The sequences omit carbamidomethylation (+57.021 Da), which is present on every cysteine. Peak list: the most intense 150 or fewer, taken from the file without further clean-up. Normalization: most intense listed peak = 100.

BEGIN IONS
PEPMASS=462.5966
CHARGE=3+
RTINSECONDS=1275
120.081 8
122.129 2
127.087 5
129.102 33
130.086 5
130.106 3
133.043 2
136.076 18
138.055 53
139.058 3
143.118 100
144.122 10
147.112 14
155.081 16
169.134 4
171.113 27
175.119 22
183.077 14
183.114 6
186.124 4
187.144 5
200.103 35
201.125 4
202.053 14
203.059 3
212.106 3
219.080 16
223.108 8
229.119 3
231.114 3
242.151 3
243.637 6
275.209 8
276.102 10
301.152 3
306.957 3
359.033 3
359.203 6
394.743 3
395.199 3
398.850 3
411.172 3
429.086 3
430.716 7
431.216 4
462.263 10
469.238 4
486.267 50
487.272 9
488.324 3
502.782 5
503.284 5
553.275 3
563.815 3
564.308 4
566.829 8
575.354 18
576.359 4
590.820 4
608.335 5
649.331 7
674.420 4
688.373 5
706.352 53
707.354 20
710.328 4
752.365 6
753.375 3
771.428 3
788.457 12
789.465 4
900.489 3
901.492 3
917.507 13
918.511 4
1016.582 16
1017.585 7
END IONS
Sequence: GIAQVENVSNVKK [99%]
Formula: C59H104N18O20 | Theoretical neutral mass: 1384.7674 Da | Error: +0.4 ppm | Matched intensity: 39% | Backbone bonds with an ion: 10 of 12 | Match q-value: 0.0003 | Precursor neutral mass: 1384.768 Da
Assigned peaks: 147.112 (y1+), 275.209 (y2+), 488.324 (y4+), 575.354 (y5+), 674.420 (y6+), 788.457 (y7+), 394.743 (y7++), 917.507 (y8+), 1016.582 (y9+), 608.335 (y11++), 171.113 (b2+), 242.151 (b3+), 129.102 (y1-H2O+), 130.086 (y1-NH3+), 771.428 (y7-NH3+), 900.489 (y8-NH3+), 563.815 (y10-H2O++), 564.308 (y10-NH3++), 143.118 (a2+), 301.152 (NVS internal), 130.106 (y1-H2O+ isotope), 144.122 (a2+ isotope), 576.359 (y5+ isotope), 789.465 (y7+ isotope), 901.492 (y8-NH3+ isotope), 918.511 (y8+ isotope), 1017.585 (y9+ isotope)

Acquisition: Digestion was done with trypsin. Spectra were acquired on Q Exactive HF.